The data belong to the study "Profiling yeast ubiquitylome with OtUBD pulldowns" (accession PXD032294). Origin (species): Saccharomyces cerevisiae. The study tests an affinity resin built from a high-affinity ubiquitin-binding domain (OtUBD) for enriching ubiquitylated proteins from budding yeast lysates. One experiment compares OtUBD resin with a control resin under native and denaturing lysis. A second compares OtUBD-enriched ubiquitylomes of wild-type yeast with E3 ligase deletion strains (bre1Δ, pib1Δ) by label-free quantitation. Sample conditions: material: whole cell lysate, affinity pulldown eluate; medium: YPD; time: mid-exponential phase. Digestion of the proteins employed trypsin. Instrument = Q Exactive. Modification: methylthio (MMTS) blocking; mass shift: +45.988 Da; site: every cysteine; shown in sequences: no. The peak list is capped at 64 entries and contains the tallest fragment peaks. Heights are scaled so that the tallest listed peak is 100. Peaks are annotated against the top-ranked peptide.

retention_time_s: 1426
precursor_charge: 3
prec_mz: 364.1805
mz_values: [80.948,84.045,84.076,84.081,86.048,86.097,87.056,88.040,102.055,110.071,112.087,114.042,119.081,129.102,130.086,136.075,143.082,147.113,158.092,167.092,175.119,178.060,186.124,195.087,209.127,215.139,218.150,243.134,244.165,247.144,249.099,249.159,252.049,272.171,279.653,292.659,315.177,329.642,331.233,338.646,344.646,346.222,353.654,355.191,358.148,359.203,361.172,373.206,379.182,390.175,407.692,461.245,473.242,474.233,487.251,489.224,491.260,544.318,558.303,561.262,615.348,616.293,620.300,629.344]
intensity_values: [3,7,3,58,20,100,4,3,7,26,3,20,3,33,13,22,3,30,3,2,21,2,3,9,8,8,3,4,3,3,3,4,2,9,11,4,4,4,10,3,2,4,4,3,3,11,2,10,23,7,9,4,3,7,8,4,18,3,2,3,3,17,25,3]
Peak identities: 86.097 imm(L/I); 110.071 imm(H); 620.300 y5; 379.182 y6 2+; 136.075 imm(Y); 175.119 y1; 491.260 y4; 407.692 y7 2+; 195.087 internal GH; 84.045 imm(E-H2O); 474.233 y4-NH3; 102.055 imm(E); 489.224 y8 2+; 249.159 a2; 158.092 y1-NH3; 358.148 internal YGH; 112.087 imm(R-NH3); 473.242 y4-H2O; 167.092 internal GH-CO
ID: LYGHESTQR
Conf.: 99%
Not ruled out: none
Modified residues: none
Formula: C46H71N15O16
Calculated monoisotopic mass: 1089.5203 Da
Explained intensity: 45%
Protein's organism: Saccharomyces cerevisiae
Precursor neutral mass: 1089.520 Da
Order taken from the database: S6-Q8